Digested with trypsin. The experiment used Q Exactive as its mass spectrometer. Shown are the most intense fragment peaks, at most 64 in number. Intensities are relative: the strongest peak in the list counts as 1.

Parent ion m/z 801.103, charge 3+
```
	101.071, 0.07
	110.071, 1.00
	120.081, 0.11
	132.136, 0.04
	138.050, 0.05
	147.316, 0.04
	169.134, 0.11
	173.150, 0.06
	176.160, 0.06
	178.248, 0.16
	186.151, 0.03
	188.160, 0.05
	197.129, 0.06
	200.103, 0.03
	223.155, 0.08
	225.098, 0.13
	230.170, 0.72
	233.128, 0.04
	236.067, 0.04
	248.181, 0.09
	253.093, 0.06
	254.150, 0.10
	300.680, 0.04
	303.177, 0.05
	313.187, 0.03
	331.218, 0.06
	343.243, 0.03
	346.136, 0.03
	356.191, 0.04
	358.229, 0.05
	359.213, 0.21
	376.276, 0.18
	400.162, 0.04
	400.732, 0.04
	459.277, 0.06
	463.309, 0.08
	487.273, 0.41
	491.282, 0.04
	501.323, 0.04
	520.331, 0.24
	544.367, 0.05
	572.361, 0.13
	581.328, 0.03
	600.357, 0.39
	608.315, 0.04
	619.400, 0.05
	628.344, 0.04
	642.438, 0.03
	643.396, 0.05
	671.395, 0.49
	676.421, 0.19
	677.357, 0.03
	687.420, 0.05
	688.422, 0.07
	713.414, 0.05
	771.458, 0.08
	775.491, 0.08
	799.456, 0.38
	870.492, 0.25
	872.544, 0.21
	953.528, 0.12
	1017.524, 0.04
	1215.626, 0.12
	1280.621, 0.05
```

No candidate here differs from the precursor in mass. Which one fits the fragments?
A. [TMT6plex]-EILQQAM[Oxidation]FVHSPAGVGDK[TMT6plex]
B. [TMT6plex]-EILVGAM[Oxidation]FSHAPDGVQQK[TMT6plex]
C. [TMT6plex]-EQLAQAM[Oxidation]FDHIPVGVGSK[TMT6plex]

Choice C ([TMT6plex]-EQLAQAM[Oxidation]FDHIPVGVGSK[TMT6plex]).

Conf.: 99%
Peak labels:
376.276 y1+
463.309 y2+
520.331 y3+
619.400 y4+
676.421 y5+
775.491 y6+
872.544 y7+
359.213 b1+
487.273 b2+
600.357 b3+
671.395 b4+
799.456 b5+
870.492 b6+
1017.524 b7+
223.155 y2-H2O++
953.528 b7-CH4SO+
1215.626 b9-CH4SO+
331.218 a1+
459.277 a2+
572.361 a3+
643.396 a4+
771.458 a5+
169.134 int PV-CO
197.129 int PV
200.103 int AQ
225.098 int DH-CO
253.093 int DH
254.150 int PVG
313.187 int QLA
400.162 int FDH
101.071 immonium Q
110.071 immonium H
120.081 immonium F
230.170 cleaved tag